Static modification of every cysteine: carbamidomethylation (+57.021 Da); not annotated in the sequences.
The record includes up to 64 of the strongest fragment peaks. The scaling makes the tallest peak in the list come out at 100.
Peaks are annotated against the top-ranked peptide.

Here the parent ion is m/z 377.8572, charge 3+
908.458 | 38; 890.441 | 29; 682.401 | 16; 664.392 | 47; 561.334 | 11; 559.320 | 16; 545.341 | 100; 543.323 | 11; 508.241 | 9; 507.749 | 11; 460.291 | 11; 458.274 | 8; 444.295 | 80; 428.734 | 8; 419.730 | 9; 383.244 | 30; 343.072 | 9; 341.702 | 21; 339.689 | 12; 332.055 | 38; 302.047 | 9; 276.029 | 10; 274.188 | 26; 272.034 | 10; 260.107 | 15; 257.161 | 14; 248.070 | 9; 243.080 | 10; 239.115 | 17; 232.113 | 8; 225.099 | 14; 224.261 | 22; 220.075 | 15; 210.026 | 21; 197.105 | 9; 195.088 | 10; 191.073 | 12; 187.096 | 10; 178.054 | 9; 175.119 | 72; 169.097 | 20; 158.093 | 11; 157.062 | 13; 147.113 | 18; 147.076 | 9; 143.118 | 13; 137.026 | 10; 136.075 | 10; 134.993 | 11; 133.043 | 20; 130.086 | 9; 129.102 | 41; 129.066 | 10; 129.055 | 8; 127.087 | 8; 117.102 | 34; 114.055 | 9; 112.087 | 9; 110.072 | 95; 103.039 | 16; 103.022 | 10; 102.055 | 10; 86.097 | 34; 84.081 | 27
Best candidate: no peptide assigned
Precursor neutral mass: 1130.550 Da

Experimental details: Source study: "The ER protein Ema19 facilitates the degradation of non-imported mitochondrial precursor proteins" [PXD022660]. Species listed for the study: Chlamydomonas reinhardtii and Saccharomyces cerevisiae. Experimental condition: material: cell lysate; medium: full medium with 2% glucose; extract: GFP-Trap co-immunoprecipitation, on-bead tryptic digest. Digestion protease: trypsin. Instrument | Q Exactive HF. Fragment m/z values are singly charged equivalents where a charge could be assigned, and as recorded otherwise.